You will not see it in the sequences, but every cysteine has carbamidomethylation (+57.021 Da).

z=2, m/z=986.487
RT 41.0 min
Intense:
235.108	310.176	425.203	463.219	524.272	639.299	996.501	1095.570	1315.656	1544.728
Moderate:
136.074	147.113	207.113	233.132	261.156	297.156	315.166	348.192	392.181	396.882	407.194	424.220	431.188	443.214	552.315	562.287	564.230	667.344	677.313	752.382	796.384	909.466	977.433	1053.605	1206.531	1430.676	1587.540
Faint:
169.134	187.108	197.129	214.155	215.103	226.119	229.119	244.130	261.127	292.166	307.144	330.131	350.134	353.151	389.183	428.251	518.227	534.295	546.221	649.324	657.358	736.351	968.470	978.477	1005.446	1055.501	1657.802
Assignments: 136.074: immonium Y, 147.113: y1, 187.108: b2, 244.130: y2-NH3, 261.156: y2, 292.166: internal KY, 297.156: b3-H2O, 315.166: b3, 407.194: y3-NH3, 424.220: y3, 428.251: b4, 552.315: y4, 667.344: y5, 796.384: y6, 909.466: y7, 996.501: y8, 1095.570: y9, 1315.656: y11, 1430.676: y12, 1544.728: y13, 1657.802: y14
Assignment: VSQLNDGYVSIEDKYNK (99%)
PTMs: none
Calculated mass: 1970.9585 Da
Share of listed intensity explained: 39%
Cleavages seen: 14 of 16
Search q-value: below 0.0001
Measured neutral mass: 1970.959 Da

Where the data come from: The biological material was derived from Schistosoma mansoni. Sample conditions: material: esophageal fragment; time: adult, 45 days after mouse infection. The enzyme used for digestion was trypsin.